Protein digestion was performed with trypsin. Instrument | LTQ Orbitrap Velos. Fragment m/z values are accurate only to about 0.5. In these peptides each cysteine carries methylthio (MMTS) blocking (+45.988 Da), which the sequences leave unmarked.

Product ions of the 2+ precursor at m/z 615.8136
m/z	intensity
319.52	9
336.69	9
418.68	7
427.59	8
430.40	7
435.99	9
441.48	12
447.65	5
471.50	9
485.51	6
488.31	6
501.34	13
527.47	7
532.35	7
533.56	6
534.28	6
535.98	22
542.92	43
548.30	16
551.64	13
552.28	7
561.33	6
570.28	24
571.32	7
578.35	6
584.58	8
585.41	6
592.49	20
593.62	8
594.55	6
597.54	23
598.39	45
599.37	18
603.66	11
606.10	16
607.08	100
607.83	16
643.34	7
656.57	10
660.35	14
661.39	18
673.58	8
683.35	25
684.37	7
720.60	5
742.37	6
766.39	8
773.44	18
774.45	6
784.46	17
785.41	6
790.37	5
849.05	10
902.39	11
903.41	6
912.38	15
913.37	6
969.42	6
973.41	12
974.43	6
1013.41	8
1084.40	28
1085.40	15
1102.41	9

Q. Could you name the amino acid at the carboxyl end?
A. Residue: lysine (K).

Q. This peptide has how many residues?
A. 10 residues long.

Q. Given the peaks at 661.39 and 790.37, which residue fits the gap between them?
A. That is a gap of 128.98, so it matches glutamate (E) (residue mass 129.04).

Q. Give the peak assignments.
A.
m/z 548.30: y5
m/z 661.39: y6 +L
m/z 790.37: y7 +E
m/z 570.28: b4
m/z 683.35: b5 +L
m/z 784.46: b6 +T
m/z 912.38: b7 +Q
m/z 969.42: b8 +G
m/z 1084.40: b9 +D
m/z 542.92: b9(2+)
m/z 643.34: y6-H2O
m/z 552.28: b4-H2O
m/z 766.39: b6-H2O
m/z 607.08: p-H2O(2+)
m/z 571.32: b4 isotope
m/z 684.37: b5 isotope
m/z 785.41: b6 isotope
m/z 913.37: b7 isotope
m/z 1085.40: b9 isotope

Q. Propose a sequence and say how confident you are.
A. RFHELTQGDK
Confidence in the match: 99%

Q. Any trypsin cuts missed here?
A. Yes, 1: after R1.

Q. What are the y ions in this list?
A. y5, y6 and y7.

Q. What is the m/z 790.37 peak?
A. The peak at m/z 790.37 is the ion y7, which here means the last 7 residues (ELTQGDK), charge 1+.